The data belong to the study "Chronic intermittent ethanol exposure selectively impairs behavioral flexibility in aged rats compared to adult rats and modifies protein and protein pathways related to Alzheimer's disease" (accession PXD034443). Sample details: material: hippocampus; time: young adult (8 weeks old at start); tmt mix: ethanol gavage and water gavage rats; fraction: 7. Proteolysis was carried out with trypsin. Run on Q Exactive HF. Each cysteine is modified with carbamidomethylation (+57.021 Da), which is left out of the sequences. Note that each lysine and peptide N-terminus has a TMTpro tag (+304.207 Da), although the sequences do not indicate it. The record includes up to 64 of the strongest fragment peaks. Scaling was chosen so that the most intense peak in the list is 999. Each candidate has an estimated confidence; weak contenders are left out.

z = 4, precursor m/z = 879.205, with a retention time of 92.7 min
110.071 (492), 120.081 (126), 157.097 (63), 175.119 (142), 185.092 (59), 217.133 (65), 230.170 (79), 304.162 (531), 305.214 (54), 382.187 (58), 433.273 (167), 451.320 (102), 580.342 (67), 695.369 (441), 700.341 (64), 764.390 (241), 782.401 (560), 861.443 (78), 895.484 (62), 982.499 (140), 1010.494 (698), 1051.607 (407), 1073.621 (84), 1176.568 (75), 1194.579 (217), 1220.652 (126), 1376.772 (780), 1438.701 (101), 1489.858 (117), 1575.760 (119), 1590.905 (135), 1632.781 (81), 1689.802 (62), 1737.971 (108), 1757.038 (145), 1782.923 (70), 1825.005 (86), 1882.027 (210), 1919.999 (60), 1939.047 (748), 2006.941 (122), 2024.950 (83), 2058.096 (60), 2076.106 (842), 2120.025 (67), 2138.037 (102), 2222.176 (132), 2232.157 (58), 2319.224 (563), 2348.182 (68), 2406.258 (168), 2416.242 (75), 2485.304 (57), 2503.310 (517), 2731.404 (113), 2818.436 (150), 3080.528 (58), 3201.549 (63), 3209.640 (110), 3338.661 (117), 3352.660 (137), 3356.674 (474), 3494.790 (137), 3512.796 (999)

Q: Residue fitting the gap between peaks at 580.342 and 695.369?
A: Gap 115.027: aspartate (D), residue mass 115.027.

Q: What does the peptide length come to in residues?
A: It has 26 residues.

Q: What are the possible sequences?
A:
  QFDSPMPSPFHGGSFTLPLDTVKDER [near certain, 99%]

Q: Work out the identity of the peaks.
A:
y16: 2076.106
y9: 1376.772
y15: 1939.047
b6: 1010.494
b4: 782.401
y2: 304.162
imm. H: 110.071
b3: 695.369
y6: 1051.607
b4-18: 764.390
b8: 1194.579
y14: 1882.027
b1: 433.273
y1: 175.119
a6: 982.499
y11: 1590.905
imm. F: 120.081
b16-18: 2006.941
b11: 1575.760
y10: 1489.858
y12: 1737.971
b17: 2138.037
b10: 1438.701
y13: 1825.005
b16: 2024.950
b12: 1632.781
b5-18: 861.443
b8-18: 1176.568
b19: 2348.182
b17-18: 2120.025
b2: 580.342
int SP-28: 157.097
b13: 1689.802
y16-18: 2058.096
int SP: 185.092
int PFH: 382.187
tag ion: 305.214

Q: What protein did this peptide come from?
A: Microtubule-associated protein 2 (Map2, P15146), residues 308 to 333.

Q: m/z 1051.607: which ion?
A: The signal at m/z 1051.607 corresponds to y6, namely the last 6 residues (TVKDER), charge 1+.

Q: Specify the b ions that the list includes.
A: b1, b2, b3, b4, b6, b8, b10, b11, b12, b13, b16, b17 and b19.